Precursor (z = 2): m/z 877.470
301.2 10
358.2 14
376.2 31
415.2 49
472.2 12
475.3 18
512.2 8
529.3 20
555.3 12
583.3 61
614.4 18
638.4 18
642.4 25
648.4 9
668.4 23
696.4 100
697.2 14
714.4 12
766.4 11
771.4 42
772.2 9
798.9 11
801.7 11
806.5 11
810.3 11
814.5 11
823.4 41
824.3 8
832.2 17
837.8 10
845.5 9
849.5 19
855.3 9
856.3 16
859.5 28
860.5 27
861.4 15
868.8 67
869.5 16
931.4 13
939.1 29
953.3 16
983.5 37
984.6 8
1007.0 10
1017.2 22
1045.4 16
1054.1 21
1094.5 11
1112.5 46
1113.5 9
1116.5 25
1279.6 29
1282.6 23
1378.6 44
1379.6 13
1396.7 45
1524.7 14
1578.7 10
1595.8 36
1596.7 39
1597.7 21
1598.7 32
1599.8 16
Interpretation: (tmt)-QNGIEC(cam)GGAYVK(tmt)
ID confidence: secure, 99%
PTMs: a TMT 6/10/11-plex tag on the N-terminus, carbamidomethylation on C6 and a TMT 6/10/11-plex tag on K12; Monoisotopic mass: 1752.9234 Da; Matched intensity: 46%; Cleavages seen: 11 of 11; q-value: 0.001; Order not fixed by the main ion series: none
What each peak is:
b1 358.2
y1 376.2
b2 472.2
y2 475.3
b3-NH3 512.2
b3 529.3
a4 614.4
y3 638.4
b4 642.4
y5 766.4
b5 771.4
b5 13C 772.2
y6 823.4
y6 13C 824.3
prec-H2O 2+ 868.8
b6 931.4
y7 983.5
y7 13C 984.6
b8 1045.4
y8-H2O 1094.5
y8 1112.5
y8 13C 1113.5
b9 1116.5
b10 1279.6
y10 1282.6
b11 1378.6
b11 13C 1379.6
y11 1396.7

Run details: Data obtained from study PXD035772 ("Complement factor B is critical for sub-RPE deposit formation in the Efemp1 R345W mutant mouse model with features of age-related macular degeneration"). In terms of species, the sample is from Mus musculus. Enzyme used for proteolysis: trypsin. Run on Orbitrap Fusion Lumos, fragmented with CID. Low-resolution MS/MS; allow 0.5 m/z on fragment masses.